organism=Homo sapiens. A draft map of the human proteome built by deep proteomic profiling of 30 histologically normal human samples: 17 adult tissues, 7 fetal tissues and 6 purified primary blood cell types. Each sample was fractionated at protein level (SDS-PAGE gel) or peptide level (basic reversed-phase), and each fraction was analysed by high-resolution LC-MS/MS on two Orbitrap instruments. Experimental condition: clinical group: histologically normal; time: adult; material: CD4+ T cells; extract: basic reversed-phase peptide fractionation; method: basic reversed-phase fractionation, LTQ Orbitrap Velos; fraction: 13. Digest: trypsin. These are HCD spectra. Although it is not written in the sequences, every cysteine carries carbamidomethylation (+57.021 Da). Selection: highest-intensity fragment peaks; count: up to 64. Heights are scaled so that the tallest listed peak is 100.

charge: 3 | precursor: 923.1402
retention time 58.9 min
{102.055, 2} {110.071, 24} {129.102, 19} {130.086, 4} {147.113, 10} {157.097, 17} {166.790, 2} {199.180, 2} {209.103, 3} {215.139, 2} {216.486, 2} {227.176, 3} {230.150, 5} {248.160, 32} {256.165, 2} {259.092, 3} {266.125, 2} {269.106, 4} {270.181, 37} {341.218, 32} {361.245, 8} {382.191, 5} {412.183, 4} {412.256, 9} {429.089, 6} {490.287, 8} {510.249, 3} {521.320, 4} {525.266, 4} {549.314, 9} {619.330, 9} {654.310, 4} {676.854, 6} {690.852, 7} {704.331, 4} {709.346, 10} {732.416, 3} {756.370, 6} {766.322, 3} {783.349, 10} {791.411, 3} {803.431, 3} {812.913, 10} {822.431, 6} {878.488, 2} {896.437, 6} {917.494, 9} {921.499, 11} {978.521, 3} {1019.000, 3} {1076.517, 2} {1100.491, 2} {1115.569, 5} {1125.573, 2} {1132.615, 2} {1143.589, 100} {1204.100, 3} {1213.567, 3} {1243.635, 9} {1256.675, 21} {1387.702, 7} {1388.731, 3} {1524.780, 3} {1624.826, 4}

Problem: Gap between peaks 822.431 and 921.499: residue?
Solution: A difference of 99.068 is observed; it matches valine (V), residue mass 99.068.

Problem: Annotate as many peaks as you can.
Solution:
y1 +K	147.113
y2 +T	248.160
y3 +I	361.245
y4 +E	490.287
y5 +E	619.330
y6 +L	732.416
y8 +NA	917.494
y10 +PE	1143.589
y11 +I	1256.675
y12 +M	1387.702
y13 +H	1524.780
b1 +[Carbamyl]-L	157.097
b2 +L	270.181
b3 +A	341.218
b4 +A	412.256
b5 +H	549.314
b6 +C	709.346
b7 +I	822.431
b8 +V	921.499
b9 +G	978.521
b10 +H	1115.569
b11 +Q	1243.635
b12²⁺ +H	690.852
b13²⁺ +M	756.370
b14 +I	1624.826
b14²⁺	812.913
y1-NH3	130.086
y2-H2O	230.150
y10-H2O	1125.573
a1	129.102
a5	521.320
int(AH)	209.103
int(IT)	215.139
int(LAA)	256.165
int(EE)	259.092
int(HQ)	266.125
int(HM)	269.106
int(HMI)	382.191
int(PENA)	412.183
int(HCIV)	510.249
int(PENAL)	525.266
int(PENALE)	654.310
Imm-E	102.055
Imm-H	110.071

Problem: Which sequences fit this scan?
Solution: [Carbamyl]-LLAAHCIVGHQHMIPENALEEITK
Confidence in the match: high